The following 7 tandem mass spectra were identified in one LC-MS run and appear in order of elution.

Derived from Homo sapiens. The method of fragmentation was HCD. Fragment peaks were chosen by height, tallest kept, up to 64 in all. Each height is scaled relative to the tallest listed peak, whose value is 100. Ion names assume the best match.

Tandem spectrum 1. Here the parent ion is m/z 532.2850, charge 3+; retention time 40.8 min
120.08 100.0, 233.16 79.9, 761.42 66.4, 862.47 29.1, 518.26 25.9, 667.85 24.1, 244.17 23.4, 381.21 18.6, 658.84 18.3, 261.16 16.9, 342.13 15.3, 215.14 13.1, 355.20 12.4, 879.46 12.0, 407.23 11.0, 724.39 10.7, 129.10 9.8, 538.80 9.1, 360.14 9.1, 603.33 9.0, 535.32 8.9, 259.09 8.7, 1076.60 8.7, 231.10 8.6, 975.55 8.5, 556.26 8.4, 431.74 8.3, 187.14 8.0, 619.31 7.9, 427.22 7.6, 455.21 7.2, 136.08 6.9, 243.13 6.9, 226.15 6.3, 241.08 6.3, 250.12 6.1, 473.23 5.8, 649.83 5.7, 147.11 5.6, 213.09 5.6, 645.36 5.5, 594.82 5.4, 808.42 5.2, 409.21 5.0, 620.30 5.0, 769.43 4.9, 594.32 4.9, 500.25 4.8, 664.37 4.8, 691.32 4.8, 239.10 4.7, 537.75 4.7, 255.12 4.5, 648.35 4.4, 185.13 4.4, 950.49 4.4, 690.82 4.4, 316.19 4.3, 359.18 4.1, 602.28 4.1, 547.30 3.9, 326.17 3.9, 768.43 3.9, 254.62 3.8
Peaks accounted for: 120.08 immonium F; 129.10 y1-H2O; 136.08 immonium Y; 147.11 y1; 187.14 TL-CO internal; 213.09 ET-H2O internal; 215.14 TL internal; 226.15 y2-H2O; 231.10 ET internal; 233.16 a2; 241.08 EE-H2O internal; 243.13 LE internal; 244.17 y2; 259.09 EE internal; 261.16 b2; 316.19 TLT internal; 342.13 EET-H2O internal; 355.20 PEK internal; 360.14 EET internal; 381.21 y6^2+; 407.23 y3; 431.74 y7^2+; 473.23 LEET internal; 518.26 PEKY internal; 535.32 y4; 538.80 y9^2+; 594.32 y10-H2O^2+; 594.82 y10-H2O^2+ isotope; 602.28 b5-H2O; 603.33 y10^2+; 658.84 y11-H2O^2+; 664.37 y5; 667.85 y11^2+; 724.39 y12^2+; 761.42 y6; 862.47 y7; 975.55 y8; 1076.60 y9
Plausible peptides:
1) FLEETLTPEKYPK (99%)

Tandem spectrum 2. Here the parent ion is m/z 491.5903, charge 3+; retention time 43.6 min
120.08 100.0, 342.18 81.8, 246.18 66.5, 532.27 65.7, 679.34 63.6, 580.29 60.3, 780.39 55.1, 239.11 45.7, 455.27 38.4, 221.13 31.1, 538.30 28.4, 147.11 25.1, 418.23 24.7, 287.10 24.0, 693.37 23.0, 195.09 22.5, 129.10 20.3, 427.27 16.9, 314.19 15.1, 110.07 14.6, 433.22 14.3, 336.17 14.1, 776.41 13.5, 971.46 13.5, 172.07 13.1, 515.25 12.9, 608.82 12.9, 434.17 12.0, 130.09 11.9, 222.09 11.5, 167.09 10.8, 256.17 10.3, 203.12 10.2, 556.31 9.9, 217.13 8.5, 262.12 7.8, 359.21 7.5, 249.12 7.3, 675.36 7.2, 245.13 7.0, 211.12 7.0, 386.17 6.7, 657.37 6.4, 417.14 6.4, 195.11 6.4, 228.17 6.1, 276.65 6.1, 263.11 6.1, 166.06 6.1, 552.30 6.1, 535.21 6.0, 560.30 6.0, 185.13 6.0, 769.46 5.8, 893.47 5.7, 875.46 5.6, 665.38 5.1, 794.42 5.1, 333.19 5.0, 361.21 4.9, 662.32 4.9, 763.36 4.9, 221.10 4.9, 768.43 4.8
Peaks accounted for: 110.07 immonium H; 120.08 immonium F; 129.10 y1-H2O; 130.09 y1-NH3; 147.11 y1; 172.07 NG internal; 195.11 PP internal; 211.12 a2; 217.13 PF-CO internal; 221.10 b2-H2O; 221.13 TF-CO internal; 228.17 y2-H2O; 239.11 b2; 245.13 PF internal; 246.18 y2; 249.12 TF internal; 262.12 FN internal; 287.10 NGD internal; 336.17 b3; 342.18 PPF internal; 361.21 y3; 386.17 NGDV internal; 418.23 y4; 433.22 b4; 434.17 FNGD internal; 455.27 PPFL internal; 515.25 y5-NH3; 532.27 y5; 552.30 a5; 556.31 PPFLT internal; 560.30 y10-H2O^2+; 580.29 b5; 608.82 y11-H2O^2+; 662.32 y6-NH3; 675.36 b6-H2O; 679.34 y6; 693.37 b6; 763.36 y7-NH3; 776.41 b7-H2O; 780.39 y7; 794.42 b7; 875.46 y8-H2O; 893.47 y8
Plausible peptides:
1) THPPFLTFNGDVK (99%)

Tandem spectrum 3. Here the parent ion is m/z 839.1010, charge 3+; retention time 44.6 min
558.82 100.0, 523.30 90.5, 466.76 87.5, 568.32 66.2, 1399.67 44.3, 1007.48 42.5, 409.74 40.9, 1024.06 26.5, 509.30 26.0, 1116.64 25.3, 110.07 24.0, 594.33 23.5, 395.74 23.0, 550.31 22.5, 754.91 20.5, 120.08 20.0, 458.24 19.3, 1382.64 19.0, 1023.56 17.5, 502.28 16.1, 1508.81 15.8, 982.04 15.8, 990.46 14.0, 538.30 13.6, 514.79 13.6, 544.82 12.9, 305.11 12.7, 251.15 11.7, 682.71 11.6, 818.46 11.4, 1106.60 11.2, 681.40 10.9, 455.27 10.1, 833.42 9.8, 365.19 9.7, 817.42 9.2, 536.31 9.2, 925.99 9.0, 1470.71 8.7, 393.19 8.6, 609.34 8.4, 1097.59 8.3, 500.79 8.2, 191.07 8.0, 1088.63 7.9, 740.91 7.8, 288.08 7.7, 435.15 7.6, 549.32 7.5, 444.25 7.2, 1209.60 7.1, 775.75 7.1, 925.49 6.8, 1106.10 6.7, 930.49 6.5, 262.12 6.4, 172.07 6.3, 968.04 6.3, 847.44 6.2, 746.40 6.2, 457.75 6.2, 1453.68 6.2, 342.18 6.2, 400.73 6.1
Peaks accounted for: 110.07 immonium H; 120.08 immonium F; 172.07 NG internal; 191.07 y2; 251.15 LH internal; 262.12 FN internal; 288.08 y3-NH3; 305.11 y3; 342.18 PPF internal; 365.19 LHN internal; 393.19 PGTH internal; 400.73 b7-H2O^2+; 409.74 b7^2+; 435.15 y4-NH3; 455.27 PPFL internal; 457.75 b8-H2O^2+; 458.24 b8-NH3^2+; 466.76 b8^2+; 514.79 b9-NH3^2+; 523.30 b9^2+; 550.31 b5-H2O; 558.82 b10^2+; 568.32 b5; 681.40 b6; 746.40 b14-NH3^2+; 754.91 b14^2+; 818.46 b7; 833.42 p-NH3^3+; 925.49 b17^2+; 925.99 b17^2+ isotope; 982.04 b18^2+; 990.46 y9-NH3; 1007.48 y9; 1023.56 b19-H2O^2+; 1024.06 b19-H2O^2+ isotope; 1088.63 a10; 1097.59 b20-NH3^2+; 1106.10 b20^2+; 1106.60 b20^2+ isotope; 1116.64 b10; 1382.64 y13-NH3; 1399.67 y13; 1453.68 y14-NH3; 1470.71 y14; 1508.81 b14
Plausible peptides:
1) RKPADLHNLAPGTHPPFLTFNGD (99%)

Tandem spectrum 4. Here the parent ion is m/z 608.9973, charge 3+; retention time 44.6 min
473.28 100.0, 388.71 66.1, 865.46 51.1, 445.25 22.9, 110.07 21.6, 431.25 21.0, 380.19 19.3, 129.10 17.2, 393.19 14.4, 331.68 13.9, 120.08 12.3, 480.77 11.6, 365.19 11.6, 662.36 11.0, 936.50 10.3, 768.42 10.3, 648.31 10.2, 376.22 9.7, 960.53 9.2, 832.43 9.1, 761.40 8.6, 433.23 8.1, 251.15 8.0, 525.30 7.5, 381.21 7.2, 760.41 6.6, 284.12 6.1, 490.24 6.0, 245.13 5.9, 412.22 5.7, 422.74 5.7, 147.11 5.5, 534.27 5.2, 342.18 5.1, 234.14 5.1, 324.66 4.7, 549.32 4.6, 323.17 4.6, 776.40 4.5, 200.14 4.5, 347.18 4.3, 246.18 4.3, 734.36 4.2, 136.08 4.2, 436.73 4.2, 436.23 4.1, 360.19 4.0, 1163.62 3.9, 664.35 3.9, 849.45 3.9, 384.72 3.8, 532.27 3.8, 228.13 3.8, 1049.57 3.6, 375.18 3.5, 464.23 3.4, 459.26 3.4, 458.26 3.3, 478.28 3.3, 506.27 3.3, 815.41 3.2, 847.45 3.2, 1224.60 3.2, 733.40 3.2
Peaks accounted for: 110.07 immonium H; 120.08 immonium F; 200.14 NL-CO internal; 228.13 NL internal; 245.13 PF internal; 251.15 LH internal; 284.12 PAD internal; 323.17 b6-NH3^2+; 331.68 b6^2+; 342.18 PPF internal; 365.19 LHN internal; 376.22 y3; 380.19 b7-NH3^2+; 388.71 b7^2+; 393.19 PGTH internal; 412.22 b4; 433.23 y8^2+; 436.23 HNLA internal; 436.73 b8-NH3^2+; 445.25 b8^2+; 473.28 y4; 478.28 LHNL internal; 480.77 b9^2+; 490.24 PGTHP internal; 525.30 b5; 534.27 PADLH internal; 648.31 PADLHN internal; 662.36 b6; 776.40 b7; 847.45 b16^2+; 865.46 y8; 936.50 y9; 960.53 b9; 1049.57 y10; 1163.62 y11
Plausible peptides:
1) KPADLHNLAPGTHPPFL (99%)

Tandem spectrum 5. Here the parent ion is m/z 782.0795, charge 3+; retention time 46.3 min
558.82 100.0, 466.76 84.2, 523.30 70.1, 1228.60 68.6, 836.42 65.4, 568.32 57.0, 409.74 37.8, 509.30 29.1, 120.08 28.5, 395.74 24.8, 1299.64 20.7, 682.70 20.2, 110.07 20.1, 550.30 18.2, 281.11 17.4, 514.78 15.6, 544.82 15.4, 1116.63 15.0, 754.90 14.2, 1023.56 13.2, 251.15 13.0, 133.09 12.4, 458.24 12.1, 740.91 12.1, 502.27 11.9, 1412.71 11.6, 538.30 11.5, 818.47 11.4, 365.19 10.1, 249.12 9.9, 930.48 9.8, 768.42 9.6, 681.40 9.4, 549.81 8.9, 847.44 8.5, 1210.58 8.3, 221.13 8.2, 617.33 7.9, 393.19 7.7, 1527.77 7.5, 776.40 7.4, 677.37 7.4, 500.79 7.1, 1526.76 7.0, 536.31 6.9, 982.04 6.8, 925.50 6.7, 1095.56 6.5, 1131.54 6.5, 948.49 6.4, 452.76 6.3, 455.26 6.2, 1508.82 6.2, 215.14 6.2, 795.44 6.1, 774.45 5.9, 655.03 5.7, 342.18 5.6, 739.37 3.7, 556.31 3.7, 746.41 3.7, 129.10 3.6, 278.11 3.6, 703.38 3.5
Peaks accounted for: 110.07 immonium H; 120.08 immonium F; 215.14 LT internal; 221.13 TF-CO internal; 249.12 TF internal; 251.15 LH internal; 281.11 y2; 342.18 PPF internal; 365.19 LHN internal; 393.19 PGTH internal; 409.74 b7^2+; 455.26 PPFL internal; 458.24 b8-NH3^2+; 466.76 b8^2+; 514.78 b9-NH3^2+; 523.30 b9^2+; 549.81 b10-H2O^2+; 550.30 b5-H2O; 556.31 PPFLT internal; 558.82 b10^2+; 568.32 b5; 677.37 b13-H2O^2+; 681.40 b6; 703.38 PPFLTF internal; 739.37 y6; 754.90 b14^2+; 776.40 p-NH3^3+; 818.47 b7; 836.42 y7; 925.50 b17^2+; 982.04 b18^2+; 1023.56 b19-H2O^2+; 1116.63 b10; 1131.54 y10; 1210.58 y11-H2O; 1228.60 y11; 1299.64 y12; 1412.71 y13; 1508.82 b14; 1526.76 y14; 1527.77 y14 isotope
Plausible peptides:
1) RKPADLHNLAPGTHPPFLTFN(+0.98) (99%)

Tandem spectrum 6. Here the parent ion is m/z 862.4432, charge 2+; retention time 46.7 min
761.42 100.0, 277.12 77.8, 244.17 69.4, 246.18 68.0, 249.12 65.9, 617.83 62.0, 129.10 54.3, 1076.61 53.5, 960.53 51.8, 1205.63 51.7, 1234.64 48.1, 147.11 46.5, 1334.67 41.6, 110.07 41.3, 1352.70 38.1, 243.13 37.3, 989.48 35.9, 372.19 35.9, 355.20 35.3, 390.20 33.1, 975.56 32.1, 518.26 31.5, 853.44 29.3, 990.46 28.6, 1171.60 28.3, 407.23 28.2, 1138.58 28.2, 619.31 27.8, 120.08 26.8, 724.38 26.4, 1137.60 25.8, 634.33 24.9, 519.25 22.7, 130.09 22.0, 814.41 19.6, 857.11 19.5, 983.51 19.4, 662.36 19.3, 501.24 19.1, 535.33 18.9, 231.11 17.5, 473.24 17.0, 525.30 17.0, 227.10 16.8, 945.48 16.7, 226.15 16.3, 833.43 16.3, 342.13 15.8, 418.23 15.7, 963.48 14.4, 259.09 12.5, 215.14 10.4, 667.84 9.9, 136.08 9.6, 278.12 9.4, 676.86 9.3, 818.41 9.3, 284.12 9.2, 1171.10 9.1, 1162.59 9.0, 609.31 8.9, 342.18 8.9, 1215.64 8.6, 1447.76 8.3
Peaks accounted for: 120.08 immonium F; 129.10 y1-H2O; 130.09 y1-NH3; 136.08 immonium Y; 147.11 y1; 215.14 TL internal; 226.15 y2-H2O; 227.10 PE internal; 243.13 LE internal; 244.17 y2; 249.12 a2; 277.12 b2; 355.20 PEK internal; 372.19 b3-H2O; 390.20 b3; 407.23 y3; 501.24 b4-H2O; 518.26 PEKY internal; 519.25 b4; 535.33 y4; 667.84 y11^2+; 724.38 y12^2+; 761.42 y6; 853.44 p-H2O^2+; 963.48 b8; 975.56 y8; 1076.61 y9; 1205.63 y10; 1334.67 y11; 1447.76 y12
Plausible peptides:
1) EFLEETLTPEKYPK (99%)

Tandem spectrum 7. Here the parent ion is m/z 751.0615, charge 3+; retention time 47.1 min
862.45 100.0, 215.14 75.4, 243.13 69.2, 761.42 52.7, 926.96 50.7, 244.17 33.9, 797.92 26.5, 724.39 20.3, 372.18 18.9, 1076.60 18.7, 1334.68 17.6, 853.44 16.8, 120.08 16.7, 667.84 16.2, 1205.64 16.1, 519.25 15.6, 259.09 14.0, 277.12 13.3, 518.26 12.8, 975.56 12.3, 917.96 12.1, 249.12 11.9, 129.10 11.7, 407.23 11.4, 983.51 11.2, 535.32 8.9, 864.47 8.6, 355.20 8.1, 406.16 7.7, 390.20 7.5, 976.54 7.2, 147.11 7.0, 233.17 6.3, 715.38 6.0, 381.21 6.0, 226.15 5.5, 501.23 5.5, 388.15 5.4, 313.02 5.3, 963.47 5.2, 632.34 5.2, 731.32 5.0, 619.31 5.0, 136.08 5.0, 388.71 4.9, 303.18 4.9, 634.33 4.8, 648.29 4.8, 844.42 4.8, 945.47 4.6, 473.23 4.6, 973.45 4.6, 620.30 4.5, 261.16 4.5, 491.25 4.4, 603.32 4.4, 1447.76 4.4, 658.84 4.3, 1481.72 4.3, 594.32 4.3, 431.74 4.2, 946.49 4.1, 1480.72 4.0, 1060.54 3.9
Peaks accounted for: 120.08 immonium F; 129.10 y1-H2O; 136.08 immonium Y; 147.11 y1; 215.14 TL internal; 226.15 y2-H2O; 233.17 FL-CO internal; 243.13 IE internal; 244.17 y2; 249.12 EF-CO internal; 259.09 EE internal; 261.16 FL internal; 277.12 EF internal; 355.20 PEK internal; 372.18 IEE internal; 381.21 y6^2+; 388.15 EEF-H2O internal; 390.20 y3-NH3; 406.16 EEF internal; 407.23 y3; 431.74 y7^2+; 518.26 PEKY internal; 519.25 IEEF internal; 535.32 y4; 594.32 y10-H2O^2+; 603.32 y10^2+; 658.84 y11-H2O^2+; 667.84 y11^2+; 715.38 y12-H2O^2+; 724.39 y12^2+; 761.42 y6; 797.92 y13^2+; 853.44 y14-H2O^2+; 862.45 y14^2+; 917.96 y15-H2O^2+; 926.96 y15^2+; 975.56 y8; 983.51 y16^2+; 1076.60 y9; 1205.64 y10; 1334.68 y11; 1447.76 y12
Plausible peptides:
1) (+43.01)-NKIEEFLEETLTPEKYPK (85%)